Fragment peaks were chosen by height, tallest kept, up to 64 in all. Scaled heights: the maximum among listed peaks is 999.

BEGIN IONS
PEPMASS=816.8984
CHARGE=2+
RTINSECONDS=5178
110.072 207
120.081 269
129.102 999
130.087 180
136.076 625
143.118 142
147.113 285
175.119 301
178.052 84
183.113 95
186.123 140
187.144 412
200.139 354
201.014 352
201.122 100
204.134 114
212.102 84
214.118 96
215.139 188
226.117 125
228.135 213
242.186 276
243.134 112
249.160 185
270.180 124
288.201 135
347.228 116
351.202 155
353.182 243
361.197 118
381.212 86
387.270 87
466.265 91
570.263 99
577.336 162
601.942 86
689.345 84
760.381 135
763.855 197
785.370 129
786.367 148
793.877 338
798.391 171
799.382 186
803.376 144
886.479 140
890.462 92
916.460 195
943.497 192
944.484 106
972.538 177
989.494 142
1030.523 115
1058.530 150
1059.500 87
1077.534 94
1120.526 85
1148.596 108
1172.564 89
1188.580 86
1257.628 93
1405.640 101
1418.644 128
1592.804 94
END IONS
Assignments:
175.12  y1 +R
387.27  y3 +IV
886.48  y7
943.50  y8 +G
1058.53  y9 +N[Deamidated]
1418.64  y13
215.14  b2 +TI
187.14  a2
Suggested sequence: TISSGEN[Deamidated]GPTWDIVR 85%
PTMs: deamidation on N7; Error: +1.9 ppm; Explained intensity: 14%; Backbone bonds with an ion: 6 of 14; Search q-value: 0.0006; Residues the ladder does not order: T1-I2, S3-E6, P9-D12, I13-V14

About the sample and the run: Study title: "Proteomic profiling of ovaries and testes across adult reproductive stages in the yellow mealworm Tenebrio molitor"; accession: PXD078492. Taxonomy: Tenebrio molitor. The sample: material: ovary; time: 1 days post-eclosion. The protein sample was treated with trypsin for digestion. Instrument: Q Exactive HF; fragmentation: HCD.